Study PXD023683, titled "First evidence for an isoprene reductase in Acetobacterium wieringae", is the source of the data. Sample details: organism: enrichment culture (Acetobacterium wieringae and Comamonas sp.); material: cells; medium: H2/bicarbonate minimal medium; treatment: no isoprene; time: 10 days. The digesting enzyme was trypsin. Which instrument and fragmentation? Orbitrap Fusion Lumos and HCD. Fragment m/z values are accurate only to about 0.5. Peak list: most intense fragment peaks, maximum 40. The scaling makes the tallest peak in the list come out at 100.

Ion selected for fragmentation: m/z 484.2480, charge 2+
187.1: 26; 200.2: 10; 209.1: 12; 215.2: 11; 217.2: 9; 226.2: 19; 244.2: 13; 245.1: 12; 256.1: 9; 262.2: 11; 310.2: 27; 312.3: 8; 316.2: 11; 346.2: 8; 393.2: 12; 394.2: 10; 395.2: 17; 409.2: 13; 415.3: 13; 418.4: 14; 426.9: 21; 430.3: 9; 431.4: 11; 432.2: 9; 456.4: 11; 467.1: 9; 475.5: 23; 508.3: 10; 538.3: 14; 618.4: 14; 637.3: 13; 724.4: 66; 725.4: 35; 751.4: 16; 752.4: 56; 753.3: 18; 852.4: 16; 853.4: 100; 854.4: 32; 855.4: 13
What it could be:
1. DKWEVYK (high, 98%)
Mods: none
Formula: C46H66N10O13
Precursor mass error: +0.4 ppm
Cleavages seen: 5 of 6
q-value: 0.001
Observed mass: 966.481 Da
Fragment assignments:
  226.2 b2-H2O
  244.2 b2
  310.2 y2
  409.2 y3
  426.9 y6²⁺
  430.3 b3
  475.5 precursor-H2O²⁺
  538.3 y4
  724.4 y5
  725.4 y5 isotope
  852.4 y6